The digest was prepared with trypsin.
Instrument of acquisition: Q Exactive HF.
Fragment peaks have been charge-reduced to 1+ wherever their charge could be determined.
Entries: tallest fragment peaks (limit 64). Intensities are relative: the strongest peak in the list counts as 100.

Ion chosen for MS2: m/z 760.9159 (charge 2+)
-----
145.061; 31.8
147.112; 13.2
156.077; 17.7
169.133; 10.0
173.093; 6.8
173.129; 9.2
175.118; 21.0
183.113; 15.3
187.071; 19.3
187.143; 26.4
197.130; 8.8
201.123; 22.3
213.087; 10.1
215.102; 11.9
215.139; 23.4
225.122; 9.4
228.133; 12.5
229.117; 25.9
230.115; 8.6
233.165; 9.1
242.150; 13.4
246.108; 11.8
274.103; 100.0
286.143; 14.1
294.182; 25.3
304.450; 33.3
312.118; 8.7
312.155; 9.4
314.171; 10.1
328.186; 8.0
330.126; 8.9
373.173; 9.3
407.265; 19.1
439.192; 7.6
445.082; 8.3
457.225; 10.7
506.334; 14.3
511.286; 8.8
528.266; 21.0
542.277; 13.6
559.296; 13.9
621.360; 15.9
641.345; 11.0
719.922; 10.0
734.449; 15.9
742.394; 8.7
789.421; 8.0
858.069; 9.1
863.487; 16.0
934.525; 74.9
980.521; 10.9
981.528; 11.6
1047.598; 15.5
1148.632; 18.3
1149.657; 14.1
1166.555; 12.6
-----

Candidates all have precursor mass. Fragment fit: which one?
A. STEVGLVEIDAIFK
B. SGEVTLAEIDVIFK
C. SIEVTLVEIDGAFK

SGEVTLAEIDVIFK, labeled B.

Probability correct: 0.99
Annotation: b2 (145.061), y1 (147.112), a3 (246.108), b3 (274.103), y2 (294.182), internal LAE (314.171), internal IDV (328.186), b4 (373.173), y3 (407.265), y4 (506.334), y5 (621.360), y6 (734.449), y7 (863.487), y8 (934.525), y9 (1047.598)